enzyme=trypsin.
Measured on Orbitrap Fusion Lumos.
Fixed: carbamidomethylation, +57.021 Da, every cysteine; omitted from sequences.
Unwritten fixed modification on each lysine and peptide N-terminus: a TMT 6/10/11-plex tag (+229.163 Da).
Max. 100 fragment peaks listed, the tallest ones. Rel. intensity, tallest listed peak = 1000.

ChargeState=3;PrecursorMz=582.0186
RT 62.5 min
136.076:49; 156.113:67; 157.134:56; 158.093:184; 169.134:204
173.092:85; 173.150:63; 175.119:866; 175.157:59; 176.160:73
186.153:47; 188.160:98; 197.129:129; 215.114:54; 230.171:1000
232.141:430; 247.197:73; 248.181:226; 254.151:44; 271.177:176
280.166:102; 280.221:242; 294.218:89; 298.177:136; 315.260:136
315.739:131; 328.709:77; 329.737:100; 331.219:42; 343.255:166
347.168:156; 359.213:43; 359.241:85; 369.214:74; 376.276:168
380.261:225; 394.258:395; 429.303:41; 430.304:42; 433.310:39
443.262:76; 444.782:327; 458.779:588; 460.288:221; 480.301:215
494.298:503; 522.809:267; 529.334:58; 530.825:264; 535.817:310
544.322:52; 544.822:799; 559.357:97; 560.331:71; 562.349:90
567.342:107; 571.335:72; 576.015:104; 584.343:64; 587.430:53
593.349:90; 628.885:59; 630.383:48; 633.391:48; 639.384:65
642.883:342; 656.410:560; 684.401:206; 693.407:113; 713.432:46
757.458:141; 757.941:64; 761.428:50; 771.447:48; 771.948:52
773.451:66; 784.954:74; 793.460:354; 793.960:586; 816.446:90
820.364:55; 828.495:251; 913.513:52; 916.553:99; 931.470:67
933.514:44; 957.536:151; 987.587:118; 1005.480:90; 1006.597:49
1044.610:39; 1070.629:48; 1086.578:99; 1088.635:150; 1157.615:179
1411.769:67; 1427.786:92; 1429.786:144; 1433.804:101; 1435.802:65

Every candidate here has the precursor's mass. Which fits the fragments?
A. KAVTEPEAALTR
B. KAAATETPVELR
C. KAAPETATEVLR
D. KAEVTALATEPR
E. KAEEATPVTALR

Best fit: E
Matched ions (b and y): 8 for A, 6 for B, 6 for C, 8 for D and 24 for E.

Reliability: 0.99
Ions assigned: y(1)-NH3 158.093, internal-PV-CO 169.134, internal-AT 173.092, y(1) 175.119, internal-PV 197.129, tag ion 230.171, y(2)-NH3 271.177, internal-TPV-H2O 280.166, b(1) 2+ 294.218, internal-TPV 298.177, y(6) 2+ 328.709, b(2) 2+ 329.737, y(3) 359.241, internal-ATPV 369.214, b(3) 2+ 394.258, y(4)-NH3 443.262, b(4) 2+ 458.779, y(4) 460.288, b(5) 2+ 494.298, b(6)-H2O 2+ 535.817, b(6) 2+ 544.822, y(5) 559.357, precursor-H2O 3+ 576.015, b(7)-H2O 2+ 584.343, b(1) 587.430, b(7) 2+ 593.349, y(6)-NH3 639.384, b(8) 2+ 642.883, y(6) 656.410, b(9)-H2O 2+ 684.401, b(9) 2+ 693.407, y(7) 757.458, y(8) 828.495, b(4) 916.553, y(9) 957.536, b(5) 987.587, b(6)-H2O 1070.629, y(10) 1086.578, b(6) 1088.635, y(11) 1157.615